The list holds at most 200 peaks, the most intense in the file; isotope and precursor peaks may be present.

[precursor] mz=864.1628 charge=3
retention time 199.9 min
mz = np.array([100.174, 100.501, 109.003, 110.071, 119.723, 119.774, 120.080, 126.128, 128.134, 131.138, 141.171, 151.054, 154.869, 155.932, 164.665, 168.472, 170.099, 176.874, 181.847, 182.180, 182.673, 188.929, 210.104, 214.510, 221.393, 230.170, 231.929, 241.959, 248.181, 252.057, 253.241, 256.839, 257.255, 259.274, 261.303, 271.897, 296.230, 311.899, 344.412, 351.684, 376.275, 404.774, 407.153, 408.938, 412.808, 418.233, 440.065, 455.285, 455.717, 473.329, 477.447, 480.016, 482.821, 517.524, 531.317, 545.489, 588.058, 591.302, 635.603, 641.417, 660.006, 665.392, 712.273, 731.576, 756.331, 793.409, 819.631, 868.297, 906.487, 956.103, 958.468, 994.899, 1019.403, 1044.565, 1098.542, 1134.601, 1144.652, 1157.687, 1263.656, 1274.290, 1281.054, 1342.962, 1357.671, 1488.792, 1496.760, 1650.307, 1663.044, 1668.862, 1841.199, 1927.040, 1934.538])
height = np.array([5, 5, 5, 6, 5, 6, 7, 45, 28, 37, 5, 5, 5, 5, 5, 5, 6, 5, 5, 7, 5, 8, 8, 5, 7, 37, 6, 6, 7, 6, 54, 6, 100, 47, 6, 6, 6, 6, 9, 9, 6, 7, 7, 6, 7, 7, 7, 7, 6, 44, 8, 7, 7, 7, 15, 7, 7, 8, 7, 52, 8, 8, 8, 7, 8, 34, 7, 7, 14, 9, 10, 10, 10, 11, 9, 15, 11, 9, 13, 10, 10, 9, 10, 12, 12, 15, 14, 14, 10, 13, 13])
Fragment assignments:
376.275: y(1) +K(+229.16)
473.329: y(2) +P
641.417: y(4) +PA
418.233: b(2) +(+229.16)-MG
531.317: b(3) +I
793.409: b(5) +FD
906.487: b(6) +L
1134.601: b(8) +LD
1263.656: b(9) +E
120.080: immonium F
230.170: cleaved tag
126.128: tag reporter
128.134: tag reporter
131.138: tag reporter
Proposed sequence: (+229.16)-MGIFDLLDEESK(+229.16)LPAPK(+229.16)
Probability correct: 99%
Other contenders: none found
Modified residues: a TMT 6/10/11-plex tag on the N-terminus, a TMT 6/10/11-plex tag on K12 and a TMT 6/10/11-plex tag on K17; Error: -1.2 ppm; Bond coverage: 9 of 16; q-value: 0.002; Protein: Myosin VI (MGAL_10B023042, A0A8B6H0Z6); Species: Mytilus galloprovincialis; Measured neutral mass: 2589.467 Da; Order not fixed by the main ion series: M1-G2, F4-D5, L7-D8, E10-L13, P14-A15

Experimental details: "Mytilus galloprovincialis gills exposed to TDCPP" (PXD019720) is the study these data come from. The material is from Mytilus galloprovincialis. Conditions of this sample: run type: fraction series; material: gills; mixed conditions: control, solvent control (acetone) and TDCPP 10 µg/L at 7 and 28 days; extract: high pH reversed-phase peptide fraction; fraction: fraction 6. enzyme=trypsin. Acquisition instrument: LTQ Orbitrap Elite.